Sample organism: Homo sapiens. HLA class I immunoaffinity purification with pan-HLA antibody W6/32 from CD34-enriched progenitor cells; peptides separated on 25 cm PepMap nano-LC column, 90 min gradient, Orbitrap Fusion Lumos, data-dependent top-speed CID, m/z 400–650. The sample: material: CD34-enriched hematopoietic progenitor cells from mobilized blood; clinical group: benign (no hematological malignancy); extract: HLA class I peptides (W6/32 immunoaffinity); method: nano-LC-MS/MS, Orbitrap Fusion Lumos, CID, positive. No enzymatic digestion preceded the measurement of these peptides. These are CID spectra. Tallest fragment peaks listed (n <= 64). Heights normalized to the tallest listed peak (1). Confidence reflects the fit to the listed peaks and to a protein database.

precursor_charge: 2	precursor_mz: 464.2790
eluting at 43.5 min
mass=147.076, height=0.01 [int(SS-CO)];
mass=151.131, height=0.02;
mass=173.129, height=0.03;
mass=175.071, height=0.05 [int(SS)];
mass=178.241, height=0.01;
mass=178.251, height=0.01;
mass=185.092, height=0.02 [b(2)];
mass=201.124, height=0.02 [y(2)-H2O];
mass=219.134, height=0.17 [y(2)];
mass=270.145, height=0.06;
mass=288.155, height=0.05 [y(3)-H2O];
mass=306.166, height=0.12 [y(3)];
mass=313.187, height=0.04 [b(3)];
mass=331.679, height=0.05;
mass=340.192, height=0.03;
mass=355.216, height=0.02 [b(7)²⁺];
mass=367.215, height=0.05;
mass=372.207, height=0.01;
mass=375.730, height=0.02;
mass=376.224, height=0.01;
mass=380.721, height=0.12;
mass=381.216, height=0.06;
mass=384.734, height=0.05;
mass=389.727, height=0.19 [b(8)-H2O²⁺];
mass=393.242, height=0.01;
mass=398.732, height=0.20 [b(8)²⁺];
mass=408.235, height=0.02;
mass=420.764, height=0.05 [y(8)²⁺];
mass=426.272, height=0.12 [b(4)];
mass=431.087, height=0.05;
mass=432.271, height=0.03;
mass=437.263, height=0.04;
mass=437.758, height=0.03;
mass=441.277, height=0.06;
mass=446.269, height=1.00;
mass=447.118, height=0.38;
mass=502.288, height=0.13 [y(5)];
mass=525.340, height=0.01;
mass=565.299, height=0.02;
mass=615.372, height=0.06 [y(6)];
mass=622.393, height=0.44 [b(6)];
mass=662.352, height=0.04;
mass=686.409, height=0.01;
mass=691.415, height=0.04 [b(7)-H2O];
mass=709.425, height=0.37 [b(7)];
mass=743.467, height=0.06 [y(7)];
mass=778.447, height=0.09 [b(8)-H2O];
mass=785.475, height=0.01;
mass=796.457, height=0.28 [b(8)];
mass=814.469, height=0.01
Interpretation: SPKLPVSSL
Confidence: 99%
Formula: C42H74N10O13 | Error: -0.3 ppm | Explained intensity: 53% | Backbone bonds with an ion: 7 of 8 | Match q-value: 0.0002 | Protein: AT-rich interactive domain-containing protein 3A (ARID3A, Q99856) | Location: 372-380 | Order taken from the database: P5-V6